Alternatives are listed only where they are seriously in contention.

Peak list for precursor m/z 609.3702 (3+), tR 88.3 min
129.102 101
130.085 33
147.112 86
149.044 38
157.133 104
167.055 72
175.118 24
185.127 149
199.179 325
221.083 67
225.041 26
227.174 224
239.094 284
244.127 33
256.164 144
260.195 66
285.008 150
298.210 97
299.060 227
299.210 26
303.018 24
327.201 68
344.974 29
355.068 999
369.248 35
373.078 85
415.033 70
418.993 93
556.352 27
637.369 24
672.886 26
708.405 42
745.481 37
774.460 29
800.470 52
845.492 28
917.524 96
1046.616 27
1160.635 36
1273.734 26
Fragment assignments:
147.112	y1+
260.195	y2+
745.481	y7+
917.524	y9+
1273.734	y12+
637.369	y12++
672.886	y13++
708.405	y14++
800.470	y16++
227.174	b2+
298.210	b3+
129.102	y1-H2O+
130.085	y1-NH3+
199.179	a2+
256.164	ALA internal
327.201	ALAA internal
369.248	LALA internal
Rank 1: ILALAALDKGDGLTTLLK [secure]
Matched intensity: 36%
Cleavages seen: 9 of 17
Protein: Response regulatory domain-containing protein (NITMOv2_1168, A0A0K2G9R1)
Organism: Nitrospira moscoviensis
Order taken from the database: L7-K9, G10-D11, G12-L16

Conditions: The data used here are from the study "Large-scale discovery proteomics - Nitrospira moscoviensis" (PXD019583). Species sampled: Nitrospira moscoviensis. Recorded for this sample: run type: fraction series; strain: M-1; genome: NZ_CP011801.1; material: cells; medium: NOB mineral salts medium with nitrite; setting: membrane bioreactor, steady state; extract: soluble protein fraction, high pH reversed-phase fractionated; fraction: high pH fraction 8. The protease used was trypsin. Mass spectrometer: Q Exactive.